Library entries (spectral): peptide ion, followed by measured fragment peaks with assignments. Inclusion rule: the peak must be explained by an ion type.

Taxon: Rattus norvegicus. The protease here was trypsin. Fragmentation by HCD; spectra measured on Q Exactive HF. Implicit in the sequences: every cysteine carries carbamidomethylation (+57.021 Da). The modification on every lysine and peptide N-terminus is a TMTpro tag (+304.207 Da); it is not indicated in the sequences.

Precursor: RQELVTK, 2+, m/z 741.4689
305.214=82% (intact tag)
451.319=100% (y1)
461.316=61% (b1)
552.367=44% (y2)
561.378=14% (a2)
572.348=16% (b2-NH3)
589.373=19% (b2)
651.436=14% (y3)
690.421=36% (a3)
701.390=83% (b3-NH3)
718.417=89% (b3)
732.956=46% (prec-NH3 2+)
764.520=19% (y4)
814.475=66% (b4-NH3)
831.500=30% (b4)
902.572=26% (a5)
913.542=42% (b5-NH3)
930.568=36% (b5)
1003.622=15% (a6)
1014.594=23% (b6-NH3)
1031.613=26% (b6)
P(correct): 0.99